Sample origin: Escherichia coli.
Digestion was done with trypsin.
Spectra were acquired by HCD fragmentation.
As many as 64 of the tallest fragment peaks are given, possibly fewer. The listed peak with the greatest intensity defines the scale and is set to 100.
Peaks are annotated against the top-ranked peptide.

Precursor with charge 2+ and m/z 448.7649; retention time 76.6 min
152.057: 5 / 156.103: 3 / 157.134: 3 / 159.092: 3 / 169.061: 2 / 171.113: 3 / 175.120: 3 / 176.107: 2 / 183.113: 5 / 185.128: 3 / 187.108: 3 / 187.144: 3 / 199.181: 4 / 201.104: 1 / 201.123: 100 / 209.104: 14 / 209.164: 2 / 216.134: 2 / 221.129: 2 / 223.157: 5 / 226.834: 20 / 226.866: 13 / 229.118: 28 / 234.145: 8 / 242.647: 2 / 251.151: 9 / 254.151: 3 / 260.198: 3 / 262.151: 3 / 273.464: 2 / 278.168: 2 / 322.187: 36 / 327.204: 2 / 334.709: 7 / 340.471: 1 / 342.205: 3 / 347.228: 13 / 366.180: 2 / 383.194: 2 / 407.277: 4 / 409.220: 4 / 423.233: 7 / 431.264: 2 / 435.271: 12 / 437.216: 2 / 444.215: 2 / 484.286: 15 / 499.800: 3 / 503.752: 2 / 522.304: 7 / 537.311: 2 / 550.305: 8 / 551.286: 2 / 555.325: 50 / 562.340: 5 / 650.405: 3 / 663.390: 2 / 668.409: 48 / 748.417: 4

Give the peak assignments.
234.145 -> y2 +SK, 347.228 -> y3 +I, 484.286 -> y4 +H, 242.647 -> y4^2, 555.325 -> y5 +A, 278.168 -> y5^2, 668.409 -> y6 +I, 334.709 -> y6^2, 229.118 -> b2 +DL, 342.205 -> b3 +I, 550.305 -> b5 +AH, 663.390 -> b6 +I, 216.134 -> y2-H2O, 537.311 -> y5-H2O, 650.405 -> y6-H2O, 201.123 -> a2, 522.304 -> a5, 157.134 -> internal IA-CO, 185.128 -> internal IA, 209.104 -> internal AH, 223.157 -> internal HI-CO, 251.151 -> internal HI, 322.187 -> internal IAH, 409.220 -> internal AHIS, 435.271 -> internal LIAH

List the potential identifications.
DLIAHISK
Posterior probability: 0.95

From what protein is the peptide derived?
Glyceraldehyde-3-phosphate dehydrogenase A (gapA, P0A9B4), residues 324 to 331.